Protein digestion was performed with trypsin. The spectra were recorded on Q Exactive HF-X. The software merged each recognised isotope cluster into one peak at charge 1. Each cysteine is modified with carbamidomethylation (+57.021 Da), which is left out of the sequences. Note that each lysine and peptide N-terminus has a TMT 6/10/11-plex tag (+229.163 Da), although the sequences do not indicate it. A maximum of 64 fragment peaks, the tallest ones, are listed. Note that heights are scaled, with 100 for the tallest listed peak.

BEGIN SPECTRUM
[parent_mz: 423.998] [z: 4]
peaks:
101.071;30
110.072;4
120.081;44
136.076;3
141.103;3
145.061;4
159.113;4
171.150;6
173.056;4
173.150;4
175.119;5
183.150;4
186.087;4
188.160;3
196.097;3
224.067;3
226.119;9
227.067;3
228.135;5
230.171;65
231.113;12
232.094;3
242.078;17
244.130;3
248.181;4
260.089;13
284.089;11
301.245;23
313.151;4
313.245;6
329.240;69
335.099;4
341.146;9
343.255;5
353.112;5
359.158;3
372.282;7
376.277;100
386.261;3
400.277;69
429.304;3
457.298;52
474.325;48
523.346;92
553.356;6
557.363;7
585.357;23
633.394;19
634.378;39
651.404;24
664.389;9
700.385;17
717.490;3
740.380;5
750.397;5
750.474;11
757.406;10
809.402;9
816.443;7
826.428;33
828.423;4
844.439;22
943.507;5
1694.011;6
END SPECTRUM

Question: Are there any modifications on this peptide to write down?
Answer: No reportable modification.

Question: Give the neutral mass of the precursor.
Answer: From (m/z − 1.00728) × 4 we get 1691.963 Da.

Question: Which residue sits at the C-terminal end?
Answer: Lysine (K)

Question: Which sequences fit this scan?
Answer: {"VAGQDGSVVQFK": "near certain, 99%"}

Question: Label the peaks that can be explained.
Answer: imm Q 101.071, imm F 120.081, internal GS 145.061, internal DG 173.056, internal GQ 186.087, internal GSV-H2O 226.119, internal VQ 228.135, intact tag 230.171, internal DGS-H2O 242.078, internal GSV 244.130, internal DGS 260.089, a1 301.245, b1 329.240, internal DGSV 359.158, a2 372.282, y1 376.277, b2 400.277, a3 429.304, b3 457.298, y2 523.346, a4 557.363, b4 585.357, y3-H2O 633.394, y3-NH3 634.378, y3 651.404, b5 700.385, b6-NH3 740.380, y4 750.474, b6 757.406, a7 816.443, b7-H2O 826.428, b7 844.439, b8 943.507

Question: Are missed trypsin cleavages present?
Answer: None present.